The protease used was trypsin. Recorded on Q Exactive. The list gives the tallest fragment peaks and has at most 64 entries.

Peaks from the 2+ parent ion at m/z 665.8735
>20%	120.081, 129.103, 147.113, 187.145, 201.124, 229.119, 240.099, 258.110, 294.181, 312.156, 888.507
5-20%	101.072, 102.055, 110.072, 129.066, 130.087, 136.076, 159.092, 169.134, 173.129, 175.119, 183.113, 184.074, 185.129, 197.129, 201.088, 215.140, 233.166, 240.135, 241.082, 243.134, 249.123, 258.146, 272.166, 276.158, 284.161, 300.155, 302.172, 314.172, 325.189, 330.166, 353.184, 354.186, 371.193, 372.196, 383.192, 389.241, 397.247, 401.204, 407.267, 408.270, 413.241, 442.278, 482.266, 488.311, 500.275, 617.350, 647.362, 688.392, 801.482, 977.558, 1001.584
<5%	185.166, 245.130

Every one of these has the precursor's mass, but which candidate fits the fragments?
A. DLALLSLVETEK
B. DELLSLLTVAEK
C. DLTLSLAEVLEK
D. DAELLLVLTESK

Answer: C, DLTLSLAEVLEK. In terms of matched b and y ions, the counts are 5 for A, 2 for B, 11 for C and 1 for D.

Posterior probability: 99%
Peak identities:
- imm(E), 102.055
- y1-H2O, 129.103
- y1-NH3, 130.087
- y1, 147.113
- a2, 201.124
- b2, 229.119
- y2-H2O, 258.146
- y2, 276.158
- internal-AEV, 300.155
- a3, 302.172
- b3-H2O, 312.156
- internal-LAE, 314.172
- b3, 330.166
- y3, 389.241
- internal-SLAE, 401.204
- internal-LAEV, 413.241
- y4, 488.311
- y5, 617.350
- y6, 688.392
- y7, 801.482
- y8, 888.507
- y9, 1001.584